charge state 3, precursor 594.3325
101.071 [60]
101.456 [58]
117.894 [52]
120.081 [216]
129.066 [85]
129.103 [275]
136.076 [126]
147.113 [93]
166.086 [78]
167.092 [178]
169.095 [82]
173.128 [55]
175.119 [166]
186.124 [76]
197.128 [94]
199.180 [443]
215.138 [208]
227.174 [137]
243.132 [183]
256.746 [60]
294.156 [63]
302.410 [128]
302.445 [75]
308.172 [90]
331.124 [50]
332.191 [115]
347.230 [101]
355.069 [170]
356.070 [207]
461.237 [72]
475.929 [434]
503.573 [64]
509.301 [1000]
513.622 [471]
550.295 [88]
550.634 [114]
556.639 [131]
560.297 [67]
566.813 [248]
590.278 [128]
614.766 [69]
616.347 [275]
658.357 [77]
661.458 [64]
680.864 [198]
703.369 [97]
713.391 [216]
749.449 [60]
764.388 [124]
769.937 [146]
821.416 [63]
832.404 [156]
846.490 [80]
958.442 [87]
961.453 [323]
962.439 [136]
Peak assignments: 175.119 [y1], 509.301 [y9 2+], 566.813 [y10 2+], 616.347 [y11 2+], 713.391 [y12 2+], 475.929 [y12 3+], 769.937 [y13 2+], 513.622 [y13 3+], 556.639 [y14 3+], 243.132 [b2], 550.295 [b4], 764.388 [b6], 821.416 [b7], 749.449 [y6-NH3], 846.490 [y7-NH3], 215.138 [a2], 101.071 [imm Q]
Shortlist:
- LELH[Carbamidomethyl]VDGPPPRPQLR	highly likely, 90%
Modified residues: carbamidomethylation on H4
Explained intensity: 45%
Bonds covered: 8 of 14
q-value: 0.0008
Protein match: Alpha-1B-glycoprotein (A1BG, P04217)
Position in protein: 392-406

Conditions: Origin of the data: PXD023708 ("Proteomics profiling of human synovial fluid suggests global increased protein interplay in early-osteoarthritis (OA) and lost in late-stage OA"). The biological source of the sample is Homo sapiens. Sample details: material: synovial fluid; clinical group: knee osteoarthritis. Enzyme: trypsin. Fragmentation: HCD; instrument: Q Exactive HF-X.